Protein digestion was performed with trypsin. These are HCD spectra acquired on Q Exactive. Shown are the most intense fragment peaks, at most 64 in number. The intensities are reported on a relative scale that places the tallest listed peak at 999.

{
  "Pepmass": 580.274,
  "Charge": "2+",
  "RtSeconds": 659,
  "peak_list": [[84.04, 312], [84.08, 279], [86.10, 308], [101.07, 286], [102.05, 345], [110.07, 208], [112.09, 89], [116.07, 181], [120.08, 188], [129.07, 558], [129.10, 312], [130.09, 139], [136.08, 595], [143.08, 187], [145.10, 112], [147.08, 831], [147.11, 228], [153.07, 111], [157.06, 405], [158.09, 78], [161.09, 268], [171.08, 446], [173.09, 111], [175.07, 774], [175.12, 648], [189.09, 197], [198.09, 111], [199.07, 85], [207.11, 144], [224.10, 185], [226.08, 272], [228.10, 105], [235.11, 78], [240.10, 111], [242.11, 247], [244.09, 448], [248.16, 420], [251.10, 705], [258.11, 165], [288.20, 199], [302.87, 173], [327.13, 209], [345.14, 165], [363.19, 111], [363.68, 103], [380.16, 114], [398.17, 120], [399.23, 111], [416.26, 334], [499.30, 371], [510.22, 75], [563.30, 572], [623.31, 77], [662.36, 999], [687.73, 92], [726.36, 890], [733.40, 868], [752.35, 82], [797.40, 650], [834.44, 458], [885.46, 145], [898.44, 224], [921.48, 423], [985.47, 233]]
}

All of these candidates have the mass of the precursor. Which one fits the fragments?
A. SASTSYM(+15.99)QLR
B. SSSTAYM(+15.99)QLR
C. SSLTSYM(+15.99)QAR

Best fit: B

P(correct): 99%
Peaks accounted for: Q-NH3 immonium 84.04, L/I immonium 86.10, Q immonium 101.07, R-NH3 immonium 112.09, Y immonium 136.08, a2 147.08, b2-H2O 157.06, y1-NH3 158.09, b2 175.07, y1 175.12, b3-H2O 244.09, y2 288.20, b4-H2O 345.14, y5 2+ 363.68, y3-NH3 399.23, y3 416.26, y4-CH4SO 499.30, y4 563.30, y5-CH4SO 662.36, y5 726.36, y6-CH4SO 733.40, y6 797.40, y7-CH4SO 834.44, y7 898.44, y8-CH4SO 921.48, y8 985.47